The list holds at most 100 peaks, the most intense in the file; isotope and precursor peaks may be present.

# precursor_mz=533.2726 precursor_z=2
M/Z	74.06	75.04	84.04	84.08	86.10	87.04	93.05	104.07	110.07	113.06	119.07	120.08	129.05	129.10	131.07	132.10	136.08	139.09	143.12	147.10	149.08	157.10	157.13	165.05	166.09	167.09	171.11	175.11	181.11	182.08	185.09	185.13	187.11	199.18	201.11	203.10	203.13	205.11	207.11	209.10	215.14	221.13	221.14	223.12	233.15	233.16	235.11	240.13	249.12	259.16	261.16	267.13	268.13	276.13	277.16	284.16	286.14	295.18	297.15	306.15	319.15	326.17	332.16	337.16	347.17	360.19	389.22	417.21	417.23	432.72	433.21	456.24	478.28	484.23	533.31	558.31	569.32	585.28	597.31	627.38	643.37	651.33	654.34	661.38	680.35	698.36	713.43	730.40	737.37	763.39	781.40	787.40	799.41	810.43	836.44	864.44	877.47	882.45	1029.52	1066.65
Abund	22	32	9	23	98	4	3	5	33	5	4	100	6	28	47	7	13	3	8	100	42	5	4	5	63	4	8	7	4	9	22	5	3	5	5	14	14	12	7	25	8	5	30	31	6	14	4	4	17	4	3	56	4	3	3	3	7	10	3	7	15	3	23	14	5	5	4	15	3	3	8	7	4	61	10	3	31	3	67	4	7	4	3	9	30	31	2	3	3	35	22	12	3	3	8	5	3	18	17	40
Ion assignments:
- y1 +F, 166.09
- y2 +T, 267.13
- b2 +HA, 209.10
- b3 +Q, 337.16
- b4 +F, 484.23
- b5 +I, 597.31
- b6 +T, 698.36
- b7 +T, 799.41
- y2-H2O, 249.12
- b3-H2O, 319.15
- b6-H2O, 680.35
- b7-H2O, 781.40
- b8-H2O, 882.45
- a2, 181.11
- a4, 456.24
- a5, 569.32
- int. TT-CO, 175.11
- int. TT-H2O, 185.09
- int. TT, 203.10
- int. IT, 215.14
- int. FI-CO, 233.16
- int. FI, 261.16
- int. QF, 276.13
- int. AQF, 347.17
- int. QFI, 389.22
- int. ITTT, 417.23
- imm T, 74.06
- imm Q-NH3, 84.04
- imm L/I, 86.10
- imm H, 110.07
- imm F, 120.08
- y1 M+1, 167.09
Top candidate: HAQFITTTF
Est. probability: 99%
PTMs: none | Theoretical neutral mass: 1064.5291 Da | Error: +1.5 ppm | Source protein: Structural maintenance of chromosomes protein 3 (SMC3, Q9UQE7) | Residues: 1167-1175 | Observed mass: 1064.531 Da | Stretches of unproven order: H1-A2

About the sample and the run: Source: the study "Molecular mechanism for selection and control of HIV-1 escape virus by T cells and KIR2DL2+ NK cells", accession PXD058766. Organisms in this study: Homo sapiens and Human immunodeficiency virus 1. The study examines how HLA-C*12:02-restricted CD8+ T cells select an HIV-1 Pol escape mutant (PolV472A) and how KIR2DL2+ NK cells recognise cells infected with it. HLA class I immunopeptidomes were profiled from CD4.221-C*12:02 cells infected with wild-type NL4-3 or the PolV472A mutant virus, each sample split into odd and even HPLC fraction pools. Recorded for this sample: strain: CD4.221-C*12:02; material: B lymphoblastoid cells; treatment: HIV-1 NL4-3 PolV472A infection; genotype: virus Pol V472A mutant; time: 3 days post infection; extract: HLA class I peptides (W6/32 immunoprecipitation); fraction: even fraction pool. The spectra come from peptides that were not subjected to protease digestion. The instrument was Q Exactive HF.